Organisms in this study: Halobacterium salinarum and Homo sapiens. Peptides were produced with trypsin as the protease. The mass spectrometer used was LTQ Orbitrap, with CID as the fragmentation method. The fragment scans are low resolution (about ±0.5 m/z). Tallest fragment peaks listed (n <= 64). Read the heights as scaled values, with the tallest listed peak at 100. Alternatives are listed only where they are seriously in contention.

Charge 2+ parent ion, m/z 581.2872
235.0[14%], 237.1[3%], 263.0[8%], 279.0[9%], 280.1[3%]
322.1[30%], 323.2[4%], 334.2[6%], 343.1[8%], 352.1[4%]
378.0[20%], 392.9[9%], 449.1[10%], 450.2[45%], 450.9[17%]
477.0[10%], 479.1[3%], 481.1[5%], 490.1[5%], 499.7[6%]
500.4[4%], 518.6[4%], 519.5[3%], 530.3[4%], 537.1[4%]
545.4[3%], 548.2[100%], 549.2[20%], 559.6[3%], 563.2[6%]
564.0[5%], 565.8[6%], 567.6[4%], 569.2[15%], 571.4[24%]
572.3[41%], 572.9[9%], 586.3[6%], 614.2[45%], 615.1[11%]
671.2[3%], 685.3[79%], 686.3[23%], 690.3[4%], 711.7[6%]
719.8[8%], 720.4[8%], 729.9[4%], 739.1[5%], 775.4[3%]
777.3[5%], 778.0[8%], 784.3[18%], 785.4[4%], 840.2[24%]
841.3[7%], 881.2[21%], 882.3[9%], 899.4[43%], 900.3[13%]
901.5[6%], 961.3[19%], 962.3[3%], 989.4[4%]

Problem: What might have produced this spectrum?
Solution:
  YVDVHPEFR 0.99

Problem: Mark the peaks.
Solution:
- a2, 235.0
- b2, 263.0
- y2, 322.1
- y5^2+, 343.1
- b3, 378.0
- y6^2+, 392.9
- y7^2+, 450.2
- y8^2+, 499.7
- y4-18, 530.3
- y4, 548.2
- y4 isotope, 549.2
- precursor-18^2+, 572.3
- b5, 614.2
- b5 isotope, 615.1
- y5, 685.3
- y5 isotope, 686.3
- y6, 784.3
- y6 isotope, 785.4
- b7, 840.2
- b7 isotope, 841.3
- y7, 899.4
- y7 isotope, 900.3

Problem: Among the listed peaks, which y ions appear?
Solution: y2, y4, y5, y6, y7 and y8.

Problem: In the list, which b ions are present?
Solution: b2, b3, b5 and b7.

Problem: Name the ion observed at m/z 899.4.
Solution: mz=899.4; ion=y7; description=the last 7 residues (DVHPEFR), charge 1+

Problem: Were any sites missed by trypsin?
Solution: No missed cleavages.